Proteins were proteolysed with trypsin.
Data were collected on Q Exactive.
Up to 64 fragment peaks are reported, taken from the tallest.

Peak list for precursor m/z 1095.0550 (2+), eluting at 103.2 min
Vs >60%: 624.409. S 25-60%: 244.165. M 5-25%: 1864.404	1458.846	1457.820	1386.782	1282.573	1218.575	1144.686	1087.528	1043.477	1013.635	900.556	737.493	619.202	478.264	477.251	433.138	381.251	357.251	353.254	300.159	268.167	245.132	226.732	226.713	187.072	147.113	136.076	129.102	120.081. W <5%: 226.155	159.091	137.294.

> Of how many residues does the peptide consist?
Length: 20 residues.

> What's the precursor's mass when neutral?
Multiplying (m/z − 1.00728) by 2 gives a neutral mass of 2188.095 Da.

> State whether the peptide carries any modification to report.
None.

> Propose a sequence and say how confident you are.
  ADMDGEIANQMLYIPGLLPK - 0.99

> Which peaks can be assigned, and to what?
- 129.102: y1-H2O
- 136.076: Y immonium
- 147.113: y1
- 187.072: b2
- 226.155: y2-H2O
- 244.165: y2
- 245.132: internal-ML
- 268.167: internal-IPG
- 357.251: y3
- 381.251: internal-IPGL
- 433.138: b4
- 619.202: b6
- 624.409: y6
- 737.493: y7
- 900.556: y8
- 1013.635: y9
- 1144.686: y10
- 1386.782: y12
- 1457.820: y13

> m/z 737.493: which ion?
The peak at m/z 737.493 is y7: the last 7 residues (IPGLLPK), charge 1+.